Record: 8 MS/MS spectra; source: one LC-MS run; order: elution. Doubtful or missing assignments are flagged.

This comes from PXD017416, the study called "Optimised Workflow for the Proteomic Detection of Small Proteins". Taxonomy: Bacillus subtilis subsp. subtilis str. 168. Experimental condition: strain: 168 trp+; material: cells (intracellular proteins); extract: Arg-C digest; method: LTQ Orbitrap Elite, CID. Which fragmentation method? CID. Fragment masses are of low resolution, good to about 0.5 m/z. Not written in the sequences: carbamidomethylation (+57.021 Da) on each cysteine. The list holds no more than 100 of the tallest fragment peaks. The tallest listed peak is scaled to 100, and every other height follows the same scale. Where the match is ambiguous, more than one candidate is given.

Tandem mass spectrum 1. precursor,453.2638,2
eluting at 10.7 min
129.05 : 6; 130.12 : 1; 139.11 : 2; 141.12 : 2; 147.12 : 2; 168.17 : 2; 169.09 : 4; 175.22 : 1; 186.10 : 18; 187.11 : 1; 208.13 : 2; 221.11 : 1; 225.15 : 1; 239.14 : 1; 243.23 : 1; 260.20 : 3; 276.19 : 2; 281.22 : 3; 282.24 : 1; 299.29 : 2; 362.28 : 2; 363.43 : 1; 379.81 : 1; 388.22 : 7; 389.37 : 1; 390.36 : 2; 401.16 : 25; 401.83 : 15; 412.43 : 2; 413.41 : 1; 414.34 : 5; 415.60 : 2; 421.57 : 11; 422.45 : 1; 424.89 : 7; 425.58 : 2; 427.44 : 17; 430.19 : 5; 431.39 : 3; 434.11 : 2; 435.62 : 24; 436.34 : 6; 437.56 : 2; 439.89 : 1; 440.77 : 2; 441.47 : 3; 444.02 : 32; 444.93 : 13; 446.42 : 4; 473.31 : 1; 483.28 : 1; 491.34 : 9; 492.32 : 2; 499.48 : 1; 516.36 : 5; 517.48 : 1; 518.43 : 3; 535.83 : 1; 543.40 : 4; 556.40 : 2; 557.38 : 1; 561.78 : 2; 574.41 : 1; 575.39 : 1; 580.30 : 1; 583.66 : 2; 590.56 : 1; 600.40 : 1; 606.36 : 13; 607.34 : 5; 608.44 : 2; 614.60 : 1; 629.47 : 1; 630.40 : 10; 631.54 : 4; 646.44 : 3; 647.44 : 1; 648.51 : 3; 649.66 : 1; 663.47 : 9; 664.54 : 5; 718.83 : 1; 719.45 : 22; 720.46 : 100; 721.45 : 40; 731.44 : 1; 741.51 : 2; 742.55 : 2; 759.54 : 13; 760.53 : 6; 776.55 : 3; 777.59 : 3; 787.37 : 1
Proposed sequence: GKGFQGAIK [98%]
Precursor error: -0.0 ppm | Cleavages seen: 7 of 8 | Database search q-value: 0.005 | Observed mass: 904.513 Da
Marked peaks:
- y1-H2O, 129.05
- b2-NH3, 169.09
- b2, 186.10
- y2, 260.20
- y4, 388.22
- y4+i, 389.37
- y8²⁺, 424.89
- prec-H2O²⁺, 444.02
- y5, 516.36
- y5+i, 517.48
- b5, 518.43
- y6, 663.47
- y6+i, 664.54
- y7, 720.46
- y7+i, 721.45
- b8, 759.54
- b8+i, 760.53

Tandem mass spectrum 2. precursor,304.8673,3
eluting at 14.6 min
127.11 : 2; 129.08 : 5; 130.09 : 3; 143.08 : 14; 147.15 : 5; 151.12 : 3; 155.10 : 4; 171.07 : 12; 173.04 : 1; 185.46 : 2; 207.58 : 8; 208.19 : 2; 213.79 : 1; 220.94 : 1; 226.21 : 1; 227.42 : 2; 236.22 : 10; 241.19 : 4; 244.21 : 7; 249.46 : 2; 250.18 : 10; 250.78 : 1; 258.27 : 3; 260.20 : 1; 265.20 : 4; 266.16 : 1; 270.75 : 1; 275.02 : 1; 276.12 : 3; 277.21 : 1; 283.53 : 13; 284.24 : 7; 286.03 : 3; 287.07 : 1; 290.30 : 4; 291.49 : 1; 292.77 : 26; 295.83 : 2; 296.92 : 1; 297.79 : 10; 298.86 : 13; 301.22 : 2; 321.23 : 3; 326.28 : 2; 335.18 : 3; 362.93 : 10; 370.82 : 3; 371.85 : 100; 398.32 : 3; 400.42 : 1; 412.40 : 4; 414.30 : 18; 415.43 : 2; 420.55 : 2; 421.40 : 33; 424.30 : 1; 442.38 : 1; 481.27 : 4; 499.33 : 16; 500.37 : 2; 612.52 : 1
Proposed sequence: no confident match
Observed mass: 911.580 Da

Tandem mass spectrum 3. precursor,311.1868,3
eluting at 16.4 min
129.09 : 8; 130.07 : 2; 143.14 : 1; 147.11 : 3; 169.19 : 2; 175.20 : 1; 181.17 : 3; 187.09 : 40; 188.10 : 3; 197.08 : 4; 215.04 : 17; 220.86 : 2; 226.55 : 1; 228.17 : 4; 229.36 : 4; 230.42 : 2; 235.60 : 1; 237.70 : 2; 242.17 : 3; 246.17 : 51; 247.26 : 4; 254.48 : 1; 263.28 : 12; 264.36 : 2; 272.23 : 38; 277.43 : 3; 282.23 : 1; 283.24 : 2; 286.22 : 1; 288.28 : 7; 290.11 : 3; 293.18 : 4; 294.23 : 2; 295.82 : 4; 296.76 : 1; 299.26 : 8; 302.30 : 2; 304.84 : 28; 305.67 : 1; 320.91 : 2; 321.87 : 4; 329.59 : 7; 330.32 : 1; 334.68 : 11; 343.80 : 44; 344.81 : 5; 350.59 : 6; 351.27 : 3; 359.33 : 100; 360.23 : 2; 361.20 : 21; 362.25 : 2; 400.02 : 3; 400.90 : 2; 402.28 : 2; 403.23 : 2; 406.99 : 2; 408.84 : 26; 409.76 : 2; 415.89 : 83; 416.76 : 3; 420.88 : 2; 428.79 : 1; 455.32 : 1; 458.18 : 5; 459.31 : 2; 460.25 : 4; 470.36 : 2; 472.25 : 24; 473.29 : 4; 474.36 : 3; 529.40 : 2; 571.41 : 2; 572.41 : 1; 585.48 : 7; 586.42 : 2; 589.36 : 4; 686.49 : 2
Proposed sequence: TLKDIDVK [99%]
Precursor error: -0.0 ppm | Cleavages seen: 7 of 7 | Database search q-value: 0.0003 | Observed mass: 930.539 Da
Marked peaks:
- y1-H2O, 129.09
- y1, 147.11
- a2, 187.09
- b2-H2O, 197.08
- b2, 215.04
- y2-H2O, 228.17
- y4²⁺, 237.70
- y2, 246.17
- b6-H2O²⁺, 334.68
- b6²⁺, 343.80
- y6²⁺, 359.33
- y3, 361.20
- y3+i, 362.25
- y7²⁺, 415.89
- b4, 458.18
- b4+i, 459.31
- y5, 589.36

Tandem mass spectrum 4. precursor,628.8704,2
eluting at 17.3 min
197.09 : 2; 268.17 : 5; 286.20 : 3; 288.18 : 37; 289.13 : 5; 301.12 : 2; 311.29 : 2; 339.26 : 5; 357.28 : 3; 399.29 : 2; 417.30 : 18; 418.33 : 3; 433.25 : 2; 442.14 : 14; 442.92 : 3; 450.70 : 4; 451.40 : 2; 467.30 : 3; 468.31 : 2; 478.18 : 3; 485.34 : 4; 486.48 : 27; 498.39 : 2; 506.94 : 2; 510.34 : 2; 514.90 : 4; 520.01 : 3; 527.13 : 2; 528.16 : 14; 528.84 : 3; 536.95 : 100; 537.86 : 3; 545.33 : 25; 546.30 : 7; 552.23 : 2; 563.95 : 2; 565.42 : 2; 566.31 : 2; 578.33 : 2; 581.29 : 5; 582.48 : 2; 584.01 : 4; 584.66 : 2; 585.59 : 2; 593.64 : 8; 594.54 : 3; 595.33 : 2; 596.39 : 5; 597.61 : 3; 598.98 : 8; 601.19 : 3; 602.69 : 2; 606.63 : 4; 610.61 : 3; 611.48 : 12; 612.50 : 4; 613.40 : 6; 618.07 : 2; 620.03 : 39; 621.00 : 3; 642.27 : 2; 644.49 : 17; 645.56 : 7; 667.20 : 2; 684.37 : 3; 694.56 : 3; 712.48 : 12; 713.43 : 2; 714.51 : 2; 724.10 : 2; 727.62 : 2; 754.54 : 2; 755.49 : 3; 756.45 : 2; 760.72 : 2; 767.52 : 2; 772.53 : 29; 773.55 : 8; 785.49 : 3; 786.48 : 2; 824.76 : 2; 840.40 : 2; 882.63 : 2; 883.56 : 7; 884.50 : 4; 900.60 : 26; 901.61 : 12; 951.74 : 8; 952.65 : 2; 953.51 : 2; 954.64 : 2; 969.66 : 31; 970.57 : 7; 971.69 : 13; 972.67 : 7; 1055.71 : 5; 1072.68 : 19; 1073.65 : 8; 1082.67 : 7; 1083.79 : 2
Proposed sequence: AITAQQVKELR [99%]
Precursor error: +1.1 ppm | Cleavages seen: 9 of 10 | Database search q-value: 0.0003 | Observed mass: 1255.726 Da
Marked peaks:
- b3-H2O, 268.17
- b3, 286.20
- y2, 288.18
- b4-H2O, 339.26
- b4, 357.28
- y3, 417.30
- y3+i, 418.33
- b5-H2O, 467.30
- b5, 485.34
- y8²⁺, 486.48
- y9²⁺, 536.95
- y4, 545.33
- y4+i, 546.30
- b6-NH3, 596.39
- b6, 613.40
- prec-H2O²⁺, 620.03
- y5, 644.49
- y5+i, 645.56
- b7, 712.48
- b7+i, 713.43
- y6-NH3, 755.49
- y6, 772.53
- y6+i, 773.55
- y7-NH3, 883.56
- y7-NH3+i, 884.50
- y7, 900.60
- y7+i, 901.61
- y8-NH3, 954.64
- b9, 969.66
- b9+i, 970.57
- y8, 971.69
- y8+i, 972.67
- y9-NH3, 1055.71
- y9, 1072.68
- y9+i, 1073.65
- b10, 1082.67
- b10+i, 1083.79

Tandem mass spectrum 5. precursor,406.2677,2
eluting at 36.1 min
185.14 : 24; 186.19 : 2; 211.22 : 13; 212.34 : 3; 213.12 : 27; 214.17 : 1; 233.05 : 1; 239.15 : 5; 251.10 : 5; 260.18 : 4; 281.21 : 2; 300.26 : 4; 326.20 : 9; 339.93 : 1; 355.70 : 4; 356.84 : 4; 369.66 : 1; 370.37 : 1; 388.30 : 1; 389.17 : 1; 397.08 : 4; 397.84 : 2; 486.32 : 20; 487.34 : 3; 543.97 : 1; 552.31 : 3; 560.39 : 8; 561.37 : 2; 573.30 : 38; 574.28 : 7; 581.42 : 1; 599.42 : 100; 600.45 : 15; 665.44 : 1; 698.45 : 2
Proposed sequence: VLPELLK [30%] / VIPELLK [30%]
Observed mass: 810.521 Da
Marked peaks, assuming the first:
- a2, 185.14
- b2, 213.12
- y2, 260.18
- y5²⁺, 300.26
- b5, 552.31
- y5, 599.42
- y5+i, 600.45

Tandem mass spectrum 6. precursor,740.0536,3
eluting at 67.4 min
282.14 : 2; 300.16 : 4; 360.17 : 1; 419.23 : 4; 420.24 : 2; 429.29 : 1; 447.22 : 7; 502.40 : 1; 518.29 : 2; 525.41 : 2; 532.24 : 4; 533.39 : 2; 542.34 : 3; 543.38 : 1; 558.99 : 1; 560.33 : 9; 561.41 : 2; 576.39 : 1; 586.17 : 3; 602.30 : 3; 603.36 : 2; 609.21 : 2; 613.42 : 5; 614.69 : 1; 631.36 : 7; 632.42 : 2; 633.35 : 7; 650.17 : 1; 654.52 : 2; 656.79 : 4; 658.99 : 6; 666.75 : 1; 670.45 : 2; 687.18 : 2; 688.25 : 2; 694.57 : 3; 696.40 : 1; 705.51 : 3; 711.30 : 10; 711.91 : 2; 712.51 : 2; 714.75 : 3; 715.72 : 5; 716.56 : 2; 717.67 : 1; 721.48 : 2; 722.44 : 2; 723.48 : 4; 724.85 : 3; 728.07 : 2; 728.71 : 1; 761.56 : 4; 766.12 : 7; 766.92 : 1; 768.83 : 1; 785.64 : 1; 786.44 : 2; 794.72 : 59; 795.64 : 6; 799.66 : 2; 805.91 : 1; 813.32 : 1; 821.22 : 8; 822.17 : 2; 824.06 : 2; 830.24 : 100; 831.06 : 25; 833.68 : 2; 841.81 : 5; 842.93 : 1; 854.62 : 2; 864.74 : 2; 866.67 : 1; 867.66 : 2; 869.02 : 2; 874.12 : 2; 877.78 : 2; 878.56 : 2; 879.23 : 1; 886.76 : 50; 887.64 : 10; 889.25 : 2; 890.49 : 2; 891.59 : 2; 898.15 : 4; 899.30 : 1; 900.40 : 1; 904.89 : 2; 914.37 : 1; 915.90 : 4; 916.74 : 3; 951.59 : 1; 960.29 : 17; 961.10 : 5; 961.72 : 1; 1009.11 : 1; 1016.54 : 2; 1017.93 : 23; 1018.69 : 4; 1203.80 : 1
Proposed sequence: SPDFIAGTLLSLLEKGTENGR [99%]
Precursor error: -11.3 ppm | Cleavages seen: 11 of 20 | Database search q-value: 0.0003 | Observed mass: 2217.139 Da
Marked peaks:
- b3, 300.16
- a4, 419.23
- b4, 447.22
- b5-H2O, 542.34
- b5-H2O+i, 543.38
- b5, 560.33
- b5+i, 561.41
- y11²⁺, 602.30
- b6-H2O, 613.42
- b6, 631.36
- b6+i, 632.42
- y6, 633.35
- y12²⁺, 658.99
- y20³⁺, 711.30
- y14²⁺, 766.12
- y15²⁺, 794.72
- y16²⁺, 830.24
- y17²⁺, 886.76
- y8, 890.49
- y18²⁺, 960.29
- y19²⁺, 1017.93

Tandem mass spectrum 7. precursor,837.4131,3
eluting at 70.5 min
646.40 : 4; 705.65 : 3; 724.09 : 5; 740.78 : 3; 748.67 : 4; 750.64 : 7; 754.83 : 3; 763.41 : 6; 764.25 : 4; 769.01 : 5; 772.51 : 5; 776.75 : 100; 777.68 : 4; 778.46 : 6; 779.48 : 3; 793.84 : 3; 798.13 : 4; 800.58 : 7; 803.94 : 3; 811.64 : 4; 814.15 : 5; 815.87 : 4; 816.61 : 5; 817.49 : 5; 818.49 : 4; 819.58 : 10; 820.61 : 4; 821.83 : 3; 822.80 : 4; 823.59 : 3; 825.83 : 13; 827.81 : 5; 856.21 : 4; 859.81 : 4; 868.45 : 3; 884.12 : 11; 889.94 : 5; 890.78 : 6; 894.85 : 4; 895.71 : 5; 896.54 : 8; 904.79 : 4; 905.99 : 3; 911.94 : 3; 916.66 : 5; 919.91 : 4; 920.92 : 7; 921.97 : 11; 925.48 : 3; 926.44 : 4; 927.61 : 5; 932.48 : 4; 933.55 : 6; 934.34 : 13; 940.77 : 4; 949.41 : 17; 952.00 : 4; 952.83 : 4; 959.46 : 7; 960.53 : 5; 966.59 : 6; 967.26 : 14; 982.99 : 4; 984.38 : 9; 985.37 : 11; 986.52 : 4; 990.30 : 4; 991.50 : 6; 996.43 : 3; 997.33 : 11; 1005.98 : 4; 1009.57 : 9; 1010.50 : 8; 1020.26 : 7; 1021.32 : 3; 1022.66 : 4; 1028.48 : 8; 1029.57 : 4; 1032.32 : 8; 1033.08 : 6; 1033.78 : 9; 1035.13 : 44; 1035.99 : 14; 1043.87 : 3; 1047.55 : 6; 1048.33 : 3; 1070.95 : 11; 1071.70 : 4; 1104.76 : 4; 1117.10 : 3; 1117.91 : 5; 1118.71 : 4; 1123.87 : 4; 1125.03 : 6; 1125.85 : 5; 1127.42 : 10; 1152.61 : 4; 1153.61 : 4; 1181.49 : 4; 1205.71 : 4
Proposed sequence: QEITAAGYTELKTAEEVDEALTK [95%]
Precursor error: -10.4 ppm | Cleavages seen: 4 of 22 | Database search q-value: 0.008 | Observed mass: 2509.217 Da
Marked peaks:
- y17²⁺, 949.41
- y18²⁺, 984.38
- y20²⁺, 1070.95
- y21²⁺, 1127.42

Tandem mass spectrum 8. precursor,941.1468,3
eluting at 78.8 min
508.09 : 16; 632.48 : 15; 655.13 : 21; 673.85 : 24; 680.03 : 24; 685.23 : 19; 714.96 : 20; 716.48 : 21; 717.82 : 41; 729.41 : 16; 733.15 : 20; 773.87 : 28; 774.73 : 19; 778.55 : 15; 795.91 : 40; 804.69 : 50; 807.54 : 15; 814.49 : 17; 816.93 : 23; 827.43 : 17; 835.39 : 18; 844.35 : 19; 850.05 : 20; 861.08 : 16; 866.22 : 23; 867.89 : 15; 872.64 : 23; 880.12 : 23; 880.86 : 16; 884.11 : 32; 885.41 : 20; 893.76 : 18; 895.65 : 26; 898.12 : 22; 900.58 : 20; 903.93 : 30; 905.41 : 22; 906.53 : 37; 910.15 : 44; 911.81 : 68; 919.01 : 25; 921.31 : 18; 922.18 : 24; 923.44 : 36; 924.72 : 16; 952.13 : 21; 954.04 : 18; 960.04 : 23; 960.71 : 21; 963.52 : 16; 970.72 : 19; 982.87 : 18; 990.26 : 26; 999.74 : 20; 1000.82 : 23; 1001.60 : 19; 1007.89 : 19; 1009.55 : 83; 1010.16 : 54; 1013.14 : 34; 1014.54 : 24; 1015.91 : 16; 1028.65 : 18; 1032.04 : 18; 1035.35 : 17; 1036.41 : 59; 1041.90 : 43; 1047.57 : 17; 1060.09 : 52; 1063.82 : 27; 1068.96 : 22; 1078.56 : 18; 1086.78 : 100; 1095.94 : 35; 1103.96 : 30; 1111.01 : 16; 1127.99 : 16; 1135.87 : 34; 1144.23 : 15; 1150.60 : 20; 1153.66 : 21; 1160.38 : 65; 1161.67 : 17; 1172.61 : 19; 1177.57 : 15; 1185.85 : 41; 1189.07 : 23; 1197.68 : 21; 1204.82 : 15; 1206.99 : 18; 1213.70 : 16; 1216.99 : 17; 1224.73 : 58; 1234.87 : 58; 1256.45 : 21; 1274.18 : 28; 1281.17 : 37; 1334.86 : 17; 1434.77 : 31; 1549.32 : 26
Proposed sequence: VPTPNVSLVDLVAELNQEVTAEEVNAA [90%]
Precursor error: -7.3 ppm | Cleavages seen: 9 of 26 | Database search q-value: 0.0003 | Observed mass: 2820.419 Da
Marked peaks:
- y6, 632.48
- b14²⁺, 717.82
- y8, 804.69
- b17²⁺, 895.65
- b19²⁺, 1009.55
- b20²⁺, 1060.09
- b21-H2O²⁺, 1086.78
- b21²⁺, 1095.94
- b11, 1135.87
- b22²⁺, 1160.38
- b23²⁺, 1224.73
- b12, 1234.87
- b14, 1434.77